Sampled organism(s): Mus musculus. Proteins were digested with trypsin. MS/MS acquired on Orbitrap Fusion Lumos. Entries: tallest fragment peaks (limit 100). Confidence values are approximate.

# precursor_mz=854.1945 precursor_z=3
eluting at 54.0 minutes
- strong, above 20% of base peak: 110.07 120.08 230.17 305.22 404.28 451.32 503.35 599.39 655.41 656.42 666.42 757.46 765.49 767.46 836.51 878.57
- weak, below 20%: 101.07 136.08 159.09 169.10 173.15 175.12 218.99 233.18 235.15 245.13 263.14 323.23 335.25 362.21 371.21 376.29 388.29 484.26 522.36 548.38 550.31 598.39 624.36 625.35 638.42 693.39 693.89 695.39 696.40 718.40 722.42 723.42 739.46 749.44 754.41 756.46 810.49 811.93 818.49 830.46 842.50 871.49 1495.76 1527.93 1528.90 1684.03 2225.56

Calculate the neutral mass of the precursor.
M = (m/z − 1.00728) × 3 = 2559.562 Da.

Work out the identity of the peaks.
451.32 y1, 695.39 y3, 404.28 b1, 503.35 b2, 666.42 b3, 765.49 b4, 878.57 b5, 376.29 a1, 638.42 a3, 362.21 internal-VYV, 136.08 imm Y, 305.22 whole tag

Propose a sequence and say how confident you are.
[+304.2071]-VVYVLPMLTIK[+304.2071]EDK[+304.2071]
Confidence: 99%

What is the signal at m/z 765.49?
The peak at m/z 765.49 comes from b4, that is, the first 4 residues (VVYV), charge 1+.

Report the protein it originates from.
Leucine--tRNA ligase, cytoplasmic (Lars1, Q8BMJ2), residues 373 to 386.